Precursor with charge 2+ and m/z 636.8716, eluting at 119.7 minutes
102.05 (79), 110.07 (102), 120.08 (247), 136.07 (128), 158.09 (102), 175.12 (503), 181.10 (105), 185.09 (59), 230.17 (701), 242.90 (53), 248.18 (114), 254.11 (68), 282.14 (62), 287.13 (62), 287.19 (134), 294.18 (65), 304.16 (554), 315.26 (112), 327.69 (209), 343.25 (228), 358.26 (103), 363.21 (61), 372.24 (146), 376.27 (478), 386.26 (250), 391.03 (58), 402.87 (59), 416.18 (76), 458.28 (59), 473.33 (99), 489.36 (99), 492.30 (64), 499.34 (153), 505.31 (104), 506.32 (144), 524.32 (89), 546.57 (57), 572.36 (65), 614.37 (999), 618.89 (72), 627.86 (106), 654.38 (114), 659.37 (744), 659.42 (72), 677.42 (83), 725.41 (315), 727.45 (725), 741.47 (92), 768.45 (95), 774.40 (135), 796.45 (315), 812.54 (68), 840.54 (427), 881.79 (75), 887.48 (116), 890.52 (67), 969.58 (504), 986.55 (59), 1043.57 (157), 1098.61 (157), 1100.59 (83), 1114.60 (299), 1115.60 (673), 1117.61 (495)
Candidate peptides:
1. [TMT6plex]-GVIDLIEER (99%)
Elemental formula: C53[13C]4H98N13[15N]O18
Mass error: -0.1 ppm
Cleavages seen: 8 of 8
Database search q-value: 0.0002
Taxon: Felis catus
Precursor neutral mass: 1271.729 Da
Order not shown by the fragments: none
Peak labels: 102.05 [Imm-E]; 158.09 [y1-NH3]; 175.12 [y1]; 230.17 [whole tag]; 287.13 [y2-NH3]; 287.19 [b1]; 304.16 [y2]; 358.26 [a2]; 386.26 [b2]; 416.18 [y3-NH3]; 499.34 [b3]; 614.37 [b4]; 627.86 [parent-H2O^2]; 659.37 [y5]; 727.45 [b5]; 774.40 [y6]; 812.54 [a6]; 840.54 [b6]; 887.48 [y7]; 969.58 [b7]; 986.55 [y8]

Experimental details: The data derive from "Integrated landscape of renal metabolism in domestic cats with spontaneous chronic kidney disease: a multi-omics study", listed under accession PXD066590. organism=Felis catus. The sample: material: kidney cortex. The enzyme used for digestion was trypsin. Instrument used: Orbitrap Fusion Lumos.